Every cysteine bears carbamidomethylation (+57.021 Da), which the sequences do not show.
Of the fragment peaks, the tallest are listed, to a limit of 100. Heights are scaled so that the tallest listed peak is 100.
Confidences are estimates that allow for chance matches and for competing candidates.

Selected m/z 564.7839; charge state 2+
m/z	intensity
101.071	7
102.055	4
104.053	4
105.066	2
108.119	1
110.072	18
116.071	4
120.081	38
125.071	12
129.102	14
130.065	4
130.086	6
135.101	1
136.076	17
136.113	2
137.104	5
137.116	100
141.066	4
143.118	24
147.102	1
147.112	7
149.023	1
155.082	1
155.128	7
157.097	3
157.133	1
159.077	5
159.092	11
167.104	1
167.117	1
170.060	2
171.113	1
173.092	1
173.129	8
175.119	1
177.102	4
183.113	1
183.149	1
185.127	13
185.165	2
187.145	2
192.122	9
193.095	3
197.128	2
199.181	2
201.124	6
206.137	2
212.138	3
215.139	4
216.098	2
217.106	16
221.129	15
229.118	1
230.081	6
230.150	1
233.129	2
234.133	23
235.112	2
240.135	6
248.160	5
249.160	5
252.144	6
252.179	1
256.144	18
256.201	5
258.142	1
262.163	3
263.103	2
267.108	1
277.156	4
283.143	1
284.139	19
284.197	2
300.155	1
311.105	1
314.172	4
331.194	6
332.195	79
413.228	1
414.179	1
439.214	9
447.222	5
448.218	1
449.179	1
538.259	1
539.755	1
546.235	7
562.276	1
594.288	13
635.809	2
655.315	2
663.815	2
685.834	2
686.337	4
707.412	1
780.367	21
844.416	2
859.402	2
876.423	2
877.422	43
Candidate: DK[Label:13C(6)15N(2)]PWFDFR[Label:13C(6)15N(4)]
How sure: 0.99
Modified residues: a heavy SILAC label on K2 and a heavy SILAC label on R8
Molecular formula: C42[13C]12H71N7[15N]6O13
Explained intensity: 36%
Bond coverage: 6 of 7
Source protein: TATA box-binding protein-associated factor RNA polymerase I subunit B (TAF1B, Q53T94)
Protein positions: 394-401
Organism: Homo sapiens
Peak identities:
120.081  F immonium
159.092  W immonium
167.117  y1-H2O
185.127  y1
234.133  b2-H2O
252.144  b2
332.195  y2
439.214  y6^2+
447.222  y3
449.179  internal-WFD
546.235  internal-PWFD
594.288  y4
780.367  y5
877.422  y6

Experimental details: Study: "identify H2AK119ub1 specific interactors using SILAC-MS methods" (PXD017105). Taxonomy: Homo sapiens. Sample details: strain: HEK293T; material: nuclear extract pull-down; extract: mononucleosome pull-down, in-gel digest; bait: H2AK119ub1 mononucleosome and unmodified H2A mononucleosome mixed. Cleavage enzyme: trypsin. How were the spectra acquired? On Q Exactive, using HCD.